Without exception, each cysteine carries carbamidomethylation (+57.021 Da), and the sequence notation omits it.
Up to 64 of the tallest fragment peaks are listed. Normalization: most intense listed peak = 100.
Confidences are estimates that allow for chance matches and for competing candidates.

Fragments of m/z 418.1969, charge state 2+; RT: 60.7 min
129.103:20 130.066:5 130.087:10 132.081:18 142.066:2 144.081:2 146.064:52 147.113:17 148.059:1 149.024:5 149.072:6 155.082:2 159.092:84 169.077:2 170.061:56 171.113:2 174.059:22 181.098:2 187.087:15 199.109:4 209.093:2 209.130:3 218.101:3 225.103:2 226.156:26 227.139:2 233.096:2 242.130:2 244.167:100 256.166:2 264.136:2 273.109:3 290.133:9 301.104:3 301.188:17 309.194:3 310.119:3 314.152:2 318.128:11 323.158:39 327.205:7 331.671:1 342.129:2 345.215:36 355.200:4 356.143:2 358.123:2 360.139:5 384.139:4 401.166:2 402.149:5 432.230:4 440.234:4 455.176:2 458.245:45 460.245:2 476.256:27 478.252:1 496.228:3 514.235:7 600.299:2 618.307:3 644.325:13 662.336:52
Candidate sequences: {"(ac)-MWMTPK": 0.99}
Modifications: acetylation on the N-terminus | Theoretical neutral mass: 834.3768 Da | Intensity explained: 74% | From protein: EPM2A-interacting protein 1 (EPM2AIP1, Q7L775) | Residues: 1-6 | Species: Homo sapiens | Observed mass: 834.379 Da
Marked peaks:
129.103 20 y1-H2O
130.066 5 unknown
130.087 10 y1-NH3
132.081 18 unknown
142.066 2 unknown
144.081 2 unknown
146.064 52 a1
147.113 17 y1
148.059 1 unknown
149.024 5 unknown
149.072 6 unknown
155.082 2 unknown
159.092 84 Imm-W
169.077 2 unknown
170.061 56 unknown
171.113 2 TP-CO internal
174.059 22 b1
181.098 2 TP-H2O internal
187.087 15 unknown
199.109 4 TP internal
209.093 2 unknown
209.130 3 unknown
218.101 3 unknown
225.103 2 unknown
226.156 26 y2-H2O
227.139 2 y2-NH3
233.096 2 MT internal
242.130 2 unknown
244.167 100 y2
256.166 2 unknown
264.136 2 unknown
273.109 3 unknown
290.133 9 WM-CO internal
301.104 3 unknown
301.188 17 unknown
309.194 3 unknown
310.119 3 unknown
314.152 2 unknown
318.128 11 WM internal
323.158 39 y5-NH3^2+
327.205 7 y3-H2O
331.671 1 y5^2+
342.129 2 b2-H2O
345.215 36 y3
355.200 4 unknown
356.143 2 unknown
358.123 2 unknown
360.139 5 b2
384.139 4 unknown
401.166 2 unknown
402.149 5 unknown
432.230 4 unknown
440.234 4 unknown
455.176 2 unknown
458.245 45 y4-H2O
460.245 2 unknown
476.256 27 y4
478.252 1 unknown
496.228 3 unknown
514.235 7 unknown
600.299 2 unknown
618.307 3 unknown
644.325 13 y5-H2O
662.336 52 y5

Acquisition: The origin of the sample is Homo sapiens. Digestion of the proteins employed trypsin. These are HCD spectra.